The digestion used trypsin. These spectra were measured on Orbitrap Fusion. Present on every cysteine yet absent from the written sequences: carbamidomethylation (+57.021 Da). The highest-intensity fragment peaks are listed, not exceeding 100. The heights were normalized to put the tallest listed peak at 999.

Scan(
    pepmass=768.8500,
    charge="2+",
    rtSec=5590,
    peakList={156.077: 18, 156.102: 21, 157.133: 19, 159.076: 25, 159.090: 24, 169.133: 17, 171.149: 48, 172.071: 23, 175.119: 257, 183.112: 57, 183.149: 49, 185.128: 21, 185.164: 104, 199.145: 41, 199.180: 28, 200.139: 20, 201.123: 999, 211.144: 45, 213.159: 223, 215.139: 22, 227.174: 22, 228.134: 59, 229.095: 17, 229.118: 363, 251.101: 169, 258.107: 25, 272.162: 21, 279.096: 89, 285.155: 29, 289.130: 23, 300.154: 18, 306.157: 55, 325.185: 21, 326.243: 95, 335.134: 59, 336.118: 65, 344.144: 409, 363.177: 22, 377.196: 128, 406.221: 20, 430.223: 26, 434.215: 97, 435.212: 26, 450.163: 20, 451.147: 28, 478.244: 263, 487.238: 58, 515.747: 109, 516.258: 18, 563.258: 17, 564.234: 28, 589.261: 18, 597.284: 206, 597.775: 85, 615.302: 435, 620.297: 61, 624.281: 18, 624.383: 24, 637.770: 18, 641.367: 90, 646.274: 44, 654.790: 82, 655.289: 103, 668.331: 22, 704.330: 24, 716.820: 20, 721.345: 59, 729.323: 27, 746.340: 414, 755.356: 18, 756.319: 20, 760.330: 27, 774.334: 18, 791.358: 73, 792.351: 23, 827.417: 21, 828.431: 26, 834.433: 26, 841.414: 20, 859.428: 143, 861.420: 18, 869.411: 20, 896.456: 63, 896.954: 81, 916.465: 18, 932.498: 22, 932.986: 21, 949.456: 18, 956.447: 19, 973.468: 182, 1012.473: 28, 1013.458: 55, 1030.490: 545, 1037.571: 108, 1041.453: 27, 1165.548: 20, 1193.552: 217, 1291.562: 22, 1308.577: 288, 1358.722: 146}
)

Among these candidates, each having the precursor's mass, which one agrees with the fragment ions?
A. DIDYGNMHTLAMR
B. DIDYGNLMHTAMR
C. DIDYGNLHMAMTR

The answer is B. How many b and y ions does each candidate match? 16 for A, 19 for B and 17 for C.

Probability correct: 99%
Interpreted peaks:
ion	m/z
int GN	172.071
y1	175.119
int NL-CO	200.139
a2	201.123
int NL	228.134
b2	229.118
int DY-CO	251.101
int DY	279.096
int GNL	285.155
y2-NH3	289.130
y2	306.157
int YGN	335.134
int DYG	336.118
b3	344.144
y3	377.196
int DYGN	450.163
y4	478.244
y8²⁺	487.238
y9²⁺	515.747
b5	564.234
y10²⁺	597.284
y5	615.302
y11-NH3²⁺	646.274
y11²⁺	654.790
y11²⁺ M+1	655.289
y6-NH3	729.323
y6	746.340
p-NH3²⁺	760.330
b7-NH3	774.334
b7	791.358
y7-H2O	841.414
y7	859.428
y8-NH3	956.447
y8	973.468
y9-H2O	1012.473
y9-NH3	1013.458
y9	1030.490
b9-H2O	1041.453
y10	1193.552
y11-NH3	1291.562
y11	1308.577